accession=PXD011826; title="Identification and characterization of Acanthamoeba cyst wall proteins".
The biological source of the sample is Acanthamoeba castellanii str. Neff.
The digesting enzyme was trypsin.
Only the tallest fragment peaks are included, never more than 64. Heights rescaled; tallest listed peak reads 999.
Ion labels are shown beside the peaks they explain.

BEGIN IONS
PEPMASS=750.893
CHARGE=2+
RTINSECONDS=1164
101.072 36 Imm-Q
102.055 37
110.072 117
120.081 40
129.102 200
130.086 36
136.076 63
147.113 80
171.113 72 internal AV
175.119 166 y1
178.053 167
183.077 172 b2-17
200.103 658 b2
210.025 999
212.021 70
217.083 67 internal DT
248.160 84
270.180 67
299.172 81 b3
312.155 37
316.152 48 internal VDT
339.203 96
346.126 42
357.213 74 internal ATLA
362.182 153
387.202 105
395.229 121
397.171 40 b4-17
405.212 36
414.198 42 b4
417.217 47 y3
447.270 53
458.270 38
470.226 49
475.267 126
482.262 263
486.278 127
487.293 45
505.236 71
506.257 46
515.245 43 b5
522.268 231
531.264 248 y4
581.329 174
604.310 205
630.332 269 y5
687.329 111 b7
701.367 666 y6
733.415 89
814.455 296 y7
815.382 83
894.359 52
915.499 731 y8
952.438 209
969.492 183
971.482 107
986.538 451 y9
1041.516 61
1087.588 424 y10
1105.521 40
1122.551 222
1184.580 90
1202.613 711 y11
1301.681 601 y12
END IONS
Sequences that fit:
1. AQVDTATLAVNNQR (99%)
PTMs: none | Monoisotopic mass: 1499.7692 Da | Matched intensity: 54% | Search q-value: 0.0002 | Protein match: Uncharacterized protein (ACA1_069210, L8HDM4) | Position in protein: 128-141 | Taxon: Acanthamoeba castellanii | Order taken from the database: A1-Q2, N12-Q13